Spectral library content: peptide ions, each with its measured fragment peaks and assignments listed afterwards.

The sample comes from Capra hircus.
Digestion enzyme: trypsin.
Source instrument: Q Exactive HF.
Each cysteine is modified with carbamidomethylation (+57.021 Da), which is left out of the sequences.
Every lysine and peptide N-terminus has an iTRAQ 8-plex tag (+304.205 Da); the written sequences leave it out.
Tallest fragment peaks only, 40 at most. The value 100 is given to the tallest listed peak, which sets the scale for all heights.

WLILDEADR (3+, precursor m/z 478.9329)
```text
102.055  11 <imm. E>
110.072  9
130.065  22
145.099  11
147.110  18
153.108  19
158.093  18 <y1-NH3>
159.092  12 <imm. W>
163.111  11
175.119  74 <y1>
199.180  16
201.124  10 <internal LD-CO>
201.181  19
203.183  9
219.193  16
221.637  12
226.119  10
227.107  13
227.413  16
229.117  24 <internal LD>
245.077  14 <internal DE>
273.118  15 <y2-NH3>
305.210  21 <intact tag>
316.115  11 <internal DEA>
344.156  13 <y3-NH3>
361.183  22 <y3>
362.226  9
385.226  18
442.268  16
449.749  11
451.315  21
463.290  27 <a1>
490.223  48 <y4>
491.290  100 <b1>
576.376  14 <a2>
604.374  51 <b2>
605.254  55 <y5>
605.367  11
718.333  52 <y6>
831.418  10 <y7>
```
Assignment confidence: 0.99

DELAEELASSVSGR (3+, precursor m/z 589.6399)
```text
102.055  52 <imm. E>
110.071  48
130.065  36
145.100  23
147.110  25
158.093  20 <y1-NH3>
163.111  19
171.113  14
175.119  68 <y1>
201.087  18
201.184  40
203.184  30
219.191  17
221.194  19
227.411  27
227.441  16
241.082  13
270.180  13
305.207  21
308.173  13
328.093  14
418.297  35
420.238  28 <b1>
451.314  20
505.275  20 <y5>
549.281  54 <b2>
592.300  42 <y6>
662.364  44 <b3>
663.339  44 <y7>
733.400  38 <b4>
761.430  56
776.430  19 <y8>
862.447  33 <b5>
874.519  100
958.543  12
991.489  30 <b6>
1030.615  20
1032.608  33
1036.619  35
1038.618  19
```
Assignment confidence: 0.99

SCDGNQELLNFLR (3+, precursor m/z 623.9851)
```text
101.071  27 <imm. Q>
102.055  41 <imm. E>
110.071  42
133.043  17 <imm. C(cam)>
139.086  16
145.100  21
147.109  26
153.108  37
158.093  19 <y1-NH3>
175.119  86 <y1>
201.182  27
203.184  22
205.191  15
219.192  17
221.194  18
226.082  14
227.433  14
228.135  29 <internal LN>
234.124  14
271.177  27 <y2-NH3>
288.204  28 <y2>
305.209  20
323.218  15
341.216  13 <internal LLN>
374.231  46
375.202  19 <internal LNF>
392.241  57 <b1>
435.273  25 <y3>
451.315  26
483.712  15
532.288  21 <y4-NH3>
549.314  88 <y4>
552.272  22 <b2>
662.399  100 <y5>
667.301  55 <b3>
724.318  42 <b4>
775.482  90 <y6>
838.360  31 <b5>
904.531  43 <y7>
966.426  16 <b6>
```
Assignment confidence: 0.99

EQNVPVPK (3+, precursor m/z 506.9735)
```text
101.071  10 <imm. Q>
110.071  9
139.087  5
141.091  7
143.107  5
145.100  10
147.109  15
149.116  5
153.108  30
159.104  5
163.111  4
169.133  34 <internal VP-CO>
197.128  9 <internal VP>
201.105  5
201.182  23
203.184  15
205.190  7
219.192  17
221.194  12
223.201  5
226.082  6
243.109  5 <internal QN>
274.687  27 <y2^2+>
281.660  5
284.178  5
305.209  14 <intact tag>
338.680  7
406.259  5 <a1>
434.251  55 <b1>
451.318  30 <y1>
534.316  5 <a2>
548.367  84 <y2>
562.309  48 <b2>
648.357  11 <a3>
659.327  5 <b3-NH3>
675.356  5
676.352  100 <b3>
744.488  10 <y4>
747.426  10 <a4>
775.422  20 <b4>
```
Assignment confidence: 0.99

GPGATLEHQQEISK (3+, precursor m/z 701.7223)
```text
101.071  4 <imm. Q>
110.071  47 <imm. H>
139.086  7
141.093  6
141.103  5
143.106  5
145.101  12
147.109  20
149.116  7
157.097  4
159.104  5
163.111  6
201.182  24
203.184  19
205.191  10
219.193  15
221.194  11
223.200  9
227.426  5
240.100  5
266.126  4
305.209  9 <intact tag>
362.230  96 <b1>
433.304  61 <y1-H2O>
451.316  8 <y1>
461.298  100
532.372  13
534.289  8 <b8^2+>
538.346  12 <y2>
542.807  5
560.367  61
587.337  7 <b4>
598.320  6 <b9^2+>
617.388  78
651.426  7 <y3>
670.383  6 <b5-H2O>
688.387  11 <b5>
801.474  5 <b6>
930.514  16 <b7>
931.533  9
```
Assignment confidence: 0.99